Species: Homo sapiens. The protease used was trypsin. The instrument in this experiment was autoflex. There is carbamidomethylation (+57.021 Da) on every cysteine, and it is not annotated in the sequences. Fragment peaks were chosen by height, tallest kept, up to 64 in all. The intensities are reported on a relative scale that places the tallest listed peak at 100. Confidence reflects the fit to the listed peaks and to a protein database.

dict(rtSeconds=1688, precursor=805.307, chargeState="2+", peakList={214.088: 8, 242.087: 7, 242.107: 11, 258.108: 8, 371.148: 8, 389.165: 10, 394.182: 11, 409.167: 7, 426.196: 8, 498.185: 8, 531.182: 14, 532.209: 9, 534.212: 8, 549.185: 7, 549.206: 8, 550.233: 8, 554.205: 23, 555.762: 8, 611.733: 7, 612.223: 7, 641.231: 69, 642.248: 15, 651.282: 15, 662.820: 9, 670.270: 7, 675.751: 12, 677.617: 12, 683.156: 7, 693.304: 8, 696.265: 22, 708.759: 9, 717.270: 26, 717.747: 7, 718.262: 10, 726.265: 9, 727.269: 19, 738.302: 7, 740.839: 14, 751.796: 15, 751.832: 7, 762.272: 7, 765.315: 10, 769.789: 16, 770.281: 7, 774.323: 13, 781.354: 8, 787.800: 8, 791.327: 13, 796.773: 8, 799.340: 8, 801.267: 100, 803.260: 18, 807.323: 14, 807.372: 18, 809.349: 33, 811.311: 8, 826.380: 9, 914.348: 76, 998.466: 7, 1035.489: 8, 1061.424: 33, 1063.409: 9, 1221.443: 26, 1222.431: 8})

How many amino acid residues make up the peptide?
Residues: 13.

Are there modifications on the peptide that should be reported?
The answer is no.

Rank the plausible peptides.
ASTECFLCSCCSK (99%)

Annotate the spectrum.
{"y6+": 801.267, "y7+": 914.348, "y5+": 641.231, "b7+": 809.349, "y8+": 1061.424, "y9+": 1221.443, "y11-H2O++": 717.270, "y4+": 554.205, "b6+": 696.265, "y12++": 769.789, "b5-H2O+": 531.182, "b7-H2O+": 791.327, "y10++": 675.751, "y3+": 394.182, "b4+": 389.165, "y11++": 726.265, "ECFL internal": 550.233, "a7+": 781.354, "b5+": 549.206}

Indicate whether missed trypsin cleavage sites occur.
Zero missed sites.

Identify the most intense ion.
That's y6+ at m/z 801.267, in other words the last 6 residues (CSCCSK), charge 1+.